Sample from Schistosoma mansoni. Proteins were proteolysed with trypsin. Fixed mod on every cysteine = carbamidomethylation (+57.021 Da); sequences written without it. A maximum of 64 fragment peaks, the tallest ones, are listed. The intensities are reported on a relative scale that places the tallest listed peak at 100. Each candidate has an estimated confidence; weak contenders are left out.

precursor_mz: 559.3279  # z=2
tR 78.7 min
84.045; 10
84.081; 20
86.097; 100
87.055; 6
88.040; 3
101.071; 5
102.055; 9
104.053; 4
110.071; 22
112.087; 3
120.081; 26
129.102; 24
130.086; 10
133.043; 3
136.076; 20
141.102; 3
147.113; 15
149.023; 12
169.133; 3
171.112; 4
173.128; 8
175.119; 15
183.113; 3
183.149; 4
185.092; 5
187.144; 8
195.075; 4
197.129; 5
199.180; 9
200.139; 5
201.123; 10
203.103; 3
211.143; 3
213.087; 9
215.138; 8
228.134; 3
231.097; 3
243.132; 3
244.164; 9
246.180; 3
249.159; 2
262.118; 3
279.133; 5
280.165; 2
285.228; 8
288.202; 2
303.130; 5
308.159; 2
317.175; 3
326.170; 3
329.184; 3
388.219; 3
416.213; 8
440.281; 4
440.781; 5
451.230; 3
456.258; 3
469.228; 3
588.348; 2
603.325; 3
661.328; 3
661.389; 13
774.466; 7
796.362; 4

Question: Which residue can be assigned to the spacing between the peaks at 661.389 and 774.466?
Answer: Gap 113.077: leucine or isoleucine (L/I), residue mass 113.084.

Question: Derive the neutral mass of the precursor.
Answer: The value is 1116.641 Da, the product of (m/z − 1.00728) and 2.

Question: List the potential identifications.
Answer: ETLISTNLVK (0.99)

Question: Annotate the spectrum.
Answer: y1 at 147.11, y2 at 246.18, y6 at 661.39, y7 at 774.47, b2 at 231.10, y1-H2O at 129.10, y1-NH3 at 130.09, b2-H2O at 213.09, b3-H2O at 326.17, a1 at 102.06, a2 at 203.10, STN internal at 303.13, ISTN internal at 416.21, imm(E-H2O) at 84.05, imm(K-NH3) at 84.08, imm(L/I) at 86.10, imm(N) at 87.06

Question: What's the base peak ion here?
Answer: At m/z 86.097 the ion is imm(L/I), which denotes the immonium ion of leucine or isoleucine.

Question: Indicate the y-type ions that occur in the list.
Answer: y1, y2, y6 and y7.

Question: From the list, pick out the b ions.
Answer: b2.

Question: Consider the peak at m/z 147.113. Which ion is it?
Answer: That's y1 at m/z 147.113, in other words the last residue (K), charge 1+.